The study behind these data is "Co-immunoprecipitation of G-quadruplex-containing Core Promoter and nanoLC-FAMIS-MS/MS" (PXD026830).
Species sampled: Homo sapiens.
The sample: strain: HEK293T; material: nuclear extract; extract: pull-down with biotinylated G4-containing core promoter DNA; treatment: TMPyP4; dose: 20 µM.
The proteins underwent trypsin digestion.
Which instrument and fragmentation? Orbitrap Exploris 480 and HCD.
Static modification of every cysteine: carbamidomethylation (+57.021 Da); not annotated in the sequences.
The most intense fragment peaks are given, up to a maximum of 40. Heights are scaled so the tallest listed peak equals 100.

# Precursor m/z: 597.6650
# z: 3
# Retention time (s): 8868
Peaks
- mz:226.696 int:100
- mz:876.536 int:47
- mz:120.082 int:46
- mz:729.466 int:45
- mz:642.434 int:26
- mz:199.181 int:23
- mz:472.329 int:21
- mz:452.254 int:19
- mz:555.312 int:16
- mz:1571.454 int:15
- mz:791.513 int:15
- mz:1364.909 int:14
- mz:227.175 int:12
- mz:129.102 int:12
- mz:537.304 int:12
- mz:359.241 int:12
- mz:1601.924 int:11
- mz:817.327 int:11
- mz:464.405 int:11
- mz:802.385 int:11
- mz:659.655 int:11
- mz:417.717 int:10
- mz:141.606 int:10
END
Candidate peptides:
  ILNGEM[Oxidation]QIFSGLIALR (90%)
PTMs: oxidation on M6
Theoretical neutral mass: 1789.9760 Da
Mass error: -1.6 ppm
Backbone bonds with an ion: 7 of 15
From protein: DNA excision repair protein ERCC-6 (ERCC6, Q03468)
Location: 788-803
Observed mass: 1789.973 Da
Order not shown by the fragments: N3-Q7, G11-L12, A14-R16
Fragment ions:
| m/z | ion |
|---|---|
| 876.536 | y8 |
| 120.082 | imm. F |
| 729.466 | y7 |
| 642.434 | y6 |
| 199.181 | a2 |
| 472.329 | y4 |
| 227.175 | b2 |
| 359.241 | y3 |
| 802.385 | b7 |